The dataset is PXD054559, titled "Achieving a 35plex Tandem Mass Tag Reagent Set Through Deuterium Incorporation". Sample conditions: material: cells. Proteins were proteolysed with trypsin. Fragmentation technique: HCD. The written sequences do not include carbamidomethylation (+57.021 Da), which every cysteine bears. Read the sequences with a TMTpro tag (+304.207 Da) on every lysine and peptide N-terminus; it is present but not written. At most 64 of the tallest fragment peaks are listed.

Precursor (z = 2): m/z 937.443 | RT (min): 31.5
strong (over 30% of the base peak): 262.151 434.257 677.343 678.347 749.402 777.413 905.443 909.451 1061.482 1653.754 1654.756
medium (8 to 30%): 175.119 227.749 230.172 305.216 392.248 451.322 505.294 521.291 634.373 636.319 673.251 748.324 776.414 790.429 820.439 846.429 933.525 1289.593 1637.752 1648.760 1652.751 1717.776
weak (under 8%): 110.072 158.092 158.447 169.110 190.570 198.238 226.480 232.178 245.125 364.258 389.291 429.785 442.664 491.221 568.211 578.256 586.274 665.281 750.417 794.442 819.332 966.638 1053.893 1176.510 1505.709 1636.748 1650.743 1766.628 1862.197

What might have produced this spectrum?
SEIDALEM[+15.9949]SSNDSR, probability 99%

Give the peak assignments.
158.092 = y_1-NH3+; 175.119 = y_1+; 245.125 = y_2-NH3+; 262.151 = y_2+; 305.216 = tag ion; 364.258 = a_1+; 392.248 = b_1+; 491.221 = y_4+; 521.291 = b_2+; 578.256 = y_5+; 634.373 = b_3+; 665.281 = y_6+; 748.324 = y_7-CH4SO+; 749.402 = b_4+; 820.439 = b_5+; 905.443 = parent-CH4SO++; 933.525 = b_6+; 1061.482 = y_10-CH4SO+; 1176.510 = y_11-CH4SO+; 1289.593 = y_12-CH4SO+

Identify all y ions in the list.
y1, y2, y4, y5 and y6.